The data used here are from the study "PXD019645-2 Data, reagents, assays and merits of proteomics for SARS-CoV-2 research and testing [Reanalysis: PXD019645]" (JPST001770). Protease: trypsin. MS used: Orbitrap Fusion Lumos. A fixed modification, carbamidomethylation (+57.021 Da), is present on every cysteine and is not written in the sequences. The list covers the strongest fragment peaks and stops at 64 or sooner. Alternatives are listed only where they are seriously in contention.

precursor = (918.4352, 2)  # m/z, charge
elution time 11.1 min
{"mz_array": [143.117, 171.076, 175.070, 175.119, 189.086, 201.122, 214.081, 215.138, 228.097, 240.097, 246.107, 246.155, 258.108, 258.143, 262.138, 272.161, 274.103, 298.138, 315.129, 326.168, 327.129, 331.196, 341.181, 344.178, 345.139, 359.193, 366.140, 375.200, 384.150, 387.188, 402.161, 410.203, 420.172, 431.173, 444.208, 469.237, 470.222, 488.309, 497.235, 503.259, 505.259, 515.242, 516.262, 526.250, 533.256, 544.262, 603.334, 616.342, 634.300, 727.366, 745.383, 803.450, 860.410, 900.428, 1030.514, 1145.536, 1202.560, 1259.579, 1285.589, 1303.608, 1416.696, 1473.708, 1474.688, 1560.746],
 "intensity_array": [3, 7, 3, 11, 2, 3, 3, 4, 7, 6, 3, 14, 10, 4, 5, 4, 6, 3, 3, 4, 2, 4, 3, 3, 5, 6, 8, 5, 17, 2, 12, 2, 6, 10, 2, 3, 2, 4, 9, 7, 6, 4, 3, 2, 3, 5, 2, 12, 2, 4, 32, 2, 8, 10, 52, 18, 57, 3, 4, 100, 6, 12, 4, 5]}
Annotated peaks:
m/z 171.076: internal ST-H2O
m/z 175.070: b2
m/z 175.119: y1
m/z 189.086: internal ST
m/z 215.138: internal IT
m/z 228.097: internal TSG-H2O
m/z 246.107: internal TSG
m/z 246.155: y2
m/z 258.108: b3-H2O
m/z 258.143: internal SGI
m/z 272.161: internal GIT
m/z 274.103: internal TGD
m/z 345.139: b4-H2O
m/z 359.193: internal TSGI
m/z 375.200: y3
m/z 387.188: internal ITGD
m/z 402.161: b5-H2O
m/z 420.172: b5
m/z 503.259: y4
m/z 505.259: a6
m/z 515.242: b6-H2O
m/z 533.256: b6
m/z 616.342: y5
m/z 634.300: b7
m/z 727.366: y6-H2O
m/z 745.383: y6
m/z 860.410: y7
m/z 1030.514: y9
m/z 1145.536: y10
m/z 1202.560: y11
m/z 1285.589: y12-H2O
m/z 1303.608: y12
m/z 1416.696: y13
m/z 1473.708: y14
m/z 1560.746: y15
Best match: SSTSGITGDIGDELQEAR
ID confidence: 0.99
Modifications: none
Chemical formula: C73H122N22O33
Explained intensity: 77%
Cleavages seen: 15 of 17
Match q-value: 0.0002